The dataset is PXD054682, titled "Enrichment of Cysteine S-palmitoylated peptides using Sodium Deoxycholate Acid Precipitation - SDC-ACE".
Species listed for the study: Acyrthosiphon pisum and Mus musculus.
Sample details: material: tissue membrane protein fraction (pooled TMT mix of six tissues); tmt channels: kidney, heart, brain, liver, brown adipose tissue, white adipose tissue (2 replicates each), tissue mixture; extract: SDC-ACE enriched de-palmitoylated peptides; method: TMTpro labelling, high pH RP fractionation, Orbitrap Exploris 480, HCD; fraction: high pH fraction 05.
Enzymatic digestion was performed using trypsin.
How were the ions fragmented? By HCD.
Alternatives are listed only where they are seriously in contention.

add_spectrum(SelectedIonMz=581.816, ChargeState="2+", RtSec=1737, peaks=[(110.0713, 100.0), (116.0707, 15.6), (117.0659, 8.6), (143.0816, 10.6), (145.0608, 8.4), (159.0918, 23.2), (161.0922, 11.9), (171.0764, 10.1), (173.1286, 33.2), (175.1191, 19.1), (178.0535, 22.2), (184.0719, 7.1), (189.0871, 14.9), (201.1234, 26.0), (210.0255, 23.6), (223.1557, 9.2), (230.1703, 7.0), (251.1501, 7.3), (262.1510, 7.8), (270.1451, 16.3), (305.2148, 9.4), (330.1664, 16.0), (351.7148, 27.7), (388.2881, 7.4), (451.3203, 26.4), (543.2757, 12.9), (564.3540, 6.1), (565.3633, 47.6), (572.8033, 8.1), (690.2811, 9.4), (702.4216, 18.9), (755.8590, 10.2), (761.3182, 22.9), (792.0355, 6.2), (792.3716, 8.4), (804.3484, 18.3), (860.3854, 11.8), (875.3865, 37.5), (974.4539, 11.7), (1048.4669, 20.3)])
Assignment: TVEMHNK[TMTpro]
Assignment confidence: 0.98
Chemical formula: C43[13C]7H84N12[15N]2O15S
Theoretical neutral mass: 1161.6137 Da
Organism: Mus musculus
Residues whose order the peaks leave open: T1-V2
Ion assignments:
Imm-H	110.0713
a2	173.1286
b2	201.1234
cleaved tag	305.2148
b3	330.1664
y1	451.3203
y2	565.3633
prec-18(2+)	572.8033
y3	702.4216